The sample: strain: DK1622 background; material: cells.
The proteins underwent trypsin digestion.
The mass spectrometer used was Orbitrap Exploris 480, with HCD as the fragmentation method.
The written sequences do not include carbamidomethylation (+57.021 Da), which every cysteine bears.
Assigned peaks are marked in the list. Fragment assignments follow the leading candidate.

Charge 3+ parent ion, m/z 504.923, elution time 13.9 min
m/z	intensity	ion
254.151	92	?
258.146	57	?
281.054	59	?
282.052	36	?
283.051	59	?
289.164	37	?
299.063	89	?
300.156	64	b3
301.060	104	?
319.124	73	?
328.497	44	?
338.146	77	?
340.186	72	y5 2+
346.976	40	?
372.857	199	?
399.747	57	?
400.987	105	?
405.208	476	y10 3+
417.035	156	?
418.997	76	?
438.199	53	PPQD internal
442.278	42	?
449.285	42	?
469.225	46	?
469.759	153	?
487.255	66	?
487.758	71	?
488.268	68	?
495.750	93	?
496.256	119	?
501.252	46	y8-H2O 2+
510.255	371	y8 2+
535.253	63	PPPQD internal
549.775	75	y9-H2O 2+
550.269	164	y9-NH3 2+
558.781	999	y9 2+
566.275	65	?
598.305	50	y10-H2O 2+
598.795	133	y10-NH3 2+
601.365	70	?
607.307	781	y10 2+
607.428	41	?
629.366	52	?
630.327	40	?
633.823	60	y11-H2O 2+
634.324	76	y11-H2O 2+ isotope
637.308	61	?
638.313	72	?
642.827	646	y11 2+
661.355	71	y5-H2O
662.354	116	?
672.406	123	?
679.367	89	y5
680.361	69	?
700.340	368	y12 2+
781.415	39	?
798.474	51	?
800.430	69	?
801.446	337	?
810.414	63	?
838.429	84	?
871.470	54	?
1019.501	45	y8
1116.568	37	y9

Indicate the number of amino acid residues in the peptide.
Number of residues: 13.

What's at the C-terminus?
R = arginine.

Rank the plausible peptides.
LDAPPPQDNSFRR
Probability correct: 99%
Lower-ranked matches: -